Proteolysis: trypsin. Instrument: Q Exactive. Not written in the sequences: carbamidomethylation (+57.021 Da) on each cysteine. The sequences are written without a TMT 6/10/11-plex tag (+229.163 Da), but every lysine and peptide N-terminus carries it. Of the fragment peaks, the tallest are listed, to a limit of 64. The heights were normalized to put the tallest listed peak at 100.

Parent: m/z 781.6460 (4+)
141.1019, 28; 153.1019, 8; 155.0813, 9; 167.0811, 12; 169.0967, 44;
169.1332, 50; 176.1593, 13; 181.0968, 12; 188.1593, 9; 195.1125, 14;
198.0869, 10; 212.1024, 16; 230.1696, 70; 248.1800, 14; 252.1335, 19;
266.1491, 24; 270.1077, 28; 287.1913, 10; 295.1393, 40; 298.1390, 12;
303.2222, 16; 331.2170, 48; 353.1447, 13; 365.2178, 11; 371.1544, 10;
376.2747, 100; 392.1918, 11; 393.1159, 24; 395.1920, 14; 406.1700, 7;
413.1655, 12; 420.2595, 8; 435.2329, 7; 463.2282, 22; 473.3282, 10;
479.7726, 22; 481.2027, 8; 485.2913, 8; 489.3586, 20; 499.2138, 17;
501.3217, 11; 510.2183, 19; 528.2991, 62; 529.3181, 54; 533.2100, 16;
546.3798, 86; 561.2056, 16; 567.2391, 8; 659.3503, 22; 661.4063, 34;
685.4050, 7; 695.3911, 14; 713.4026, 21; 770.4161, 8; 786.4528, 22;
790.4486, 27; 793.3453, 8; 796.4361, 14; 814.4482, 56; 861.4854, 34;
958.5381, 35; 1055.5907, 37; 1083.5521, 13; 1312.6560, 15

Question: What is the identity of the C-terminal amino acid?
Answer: Lysine, symbol K.

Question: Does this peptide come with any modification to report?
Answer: Yes (phosphorylation on T14).

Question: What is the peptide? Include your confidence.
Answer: TPTPSTPGDTQPNT(ph)PAPVPPAEDGIK, probability 0.95

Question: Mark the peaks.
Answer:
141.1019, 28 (int(PA-28)); 153.1019, 8 (unassigned); 155.0813, 9 (int(PG)); 167.0811, 12 (unassigned); 169.0967, 44 (int(PA));
169.1332, 50 (unassigned); 176.1593, 13 (unassigned); 181.0968, 12 (unassigned); 188.1593, 9 (unassigned); 195.1125, 14 (int(PP));
198.0869, 10 (unassigned); 212.1024, 16 (int(PN)); 230.1696, 70 (tag ion); 248.1800, 14 (unassigned); 252.1335, 19 (unassigned);
266.1491, 24 (int(PAP)); 270.1077, 28 (int(PGD)); 287.1913, 10 (unassigned); 295.1393, 40 (unassigned); 298.1390, 12 (int(PAE));
303.2222, 16 (a1); 331.2170, 48 (b1); 353.1447, 13 (unassigned); 365.2178, 11 (int(PAPV)); 371.1544, 10 (int(TPGD));
376.2747, 100 (y1); 392.1918, 11 (unassigned); 393.1159, 24 (int(PNT(ph))); 395.1920, 14 (int(PPAE)); 406.1700, 7 (unassigned);
413.1655, 12 (int(PAED)); 420.2595, 8 (unassigned); 435.2329, 7 (unassigned); 463.2282, 22 (unassigned); 473.3282, 10 (unassigned);
479.7726, 22 (y7^2); 481.2027, 8 (unassigned); 485.2913, 8 (unassigned); 489.3586, 20 (y2); 499.2138, 17 (int(PGDTQ));
501.3217, 11 (a3); 510.2183, 19 (int(PPAED)); 528.2991, 62 (y8^2); 529.3181, 54 (b3); 533.2100, 16 (unassigned);
546.3798, 86 (y3); 561.2056, 16 (int(PNT(ph)PA)); 567.2391, 8 (int(PPAEDG)); 659.3503, 22 (unassigned); 661.4063, 34 (y4);
685.4050, 7 (a5); 695.3911, 14 (b5-18); 713.4026, 21 (b5); 770.4161, 8 (unassigned); 786.4528, 22 (a6);
790.4486, 27 (y5); 793.3453, 8 (unassigned); 796.4361, 14 (b6-18); 814.4482, 56 (b6); 861.4854, 34 (y6);
958.5381, 35 (y7); 1055.5907, 37 (y8); 1083.5521, 13 (b9); 1312.6560, 15 (b11)

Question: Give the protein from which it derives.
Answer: Chromodomain-helicase-DNA-binding protein 4 (CHD4, Q14839), residues 1540 to 1565.

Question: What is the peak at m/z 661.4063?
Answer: m/z 661.4063 is assigned as y4, that is, the last 4 residues (DGIK), charge 1+.

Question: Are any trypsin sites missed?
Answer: No site was missed.

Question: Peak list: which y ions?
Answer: y1, y2, y3, y4, y5, y6, y7 and y8.